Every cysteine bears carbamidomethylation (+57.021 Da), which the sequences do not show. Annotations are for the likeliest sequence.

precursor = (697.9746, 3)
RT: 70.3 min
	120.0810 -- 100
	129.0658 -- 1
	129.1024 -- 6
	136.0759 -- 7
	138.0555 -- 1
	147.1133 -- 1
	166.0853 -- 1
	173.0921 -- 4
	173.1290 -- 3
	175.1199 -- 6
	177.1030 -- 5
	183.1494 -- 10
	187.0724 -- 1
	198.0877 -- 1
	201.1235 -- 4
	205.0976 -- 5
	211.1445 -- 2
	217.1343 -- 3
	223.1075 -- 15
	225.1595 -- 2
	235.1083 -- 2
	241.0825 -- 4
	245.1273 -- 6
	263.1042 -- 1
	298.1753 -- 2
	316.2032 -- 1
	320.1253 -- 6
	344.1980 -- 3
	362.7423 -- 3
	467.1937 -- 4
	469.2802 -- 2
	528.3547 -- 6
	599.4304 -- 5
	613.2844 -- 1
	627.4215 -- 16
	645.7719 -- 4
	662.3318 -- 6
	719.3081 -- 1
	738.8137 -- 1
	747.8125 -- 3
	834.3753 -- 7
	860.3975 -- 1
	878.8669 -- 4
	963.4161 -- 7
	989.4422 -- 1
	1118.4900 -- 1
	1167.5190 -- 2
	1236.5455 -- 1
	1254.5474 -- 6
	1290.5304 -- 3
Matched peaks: 120.0810 is F immonium | 129.1024 is b2^2 | 187.0724 is int EG | 205.0976 is y2-H2O | 223.1075 is y2 | 235.1083 is int DF-CO | 263.1042 is int DF | 320.1253 is int GDF | 467.1937 is int DFGF | 645.7719 is b11^2 | 719.3081 is b12^2 | 738.8137 is b13-H2O^2 | 747.8125 is b13^2 | 860.3975 is b7 | 878.8669 is b15^2 | 989.4422 is b8 | 1118.4900 is b9 | 1290.5304 is b11
Candidate sequences:
#1 KKEESEEEEGDFGFDLFG, 99%
PTMs: none
Formula: C92H130N20O36
Theoretical neutral mass: 2090.8957 Da
Error: +3.0 ppm
Share of listed intensity explained: 55%
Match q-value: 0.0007
Observed mass: 2090.902 Da
Order taken from the database: E3-E7, G10-D11, F14-D15, F17-G18

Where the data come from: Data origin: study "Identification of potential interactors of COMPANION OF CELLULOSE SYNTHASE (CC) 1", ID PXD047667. Sample from Arabidopsis thaliana. The protease here was trypsin. MS instrument: Q Exactive HF | fragmentation: HCD.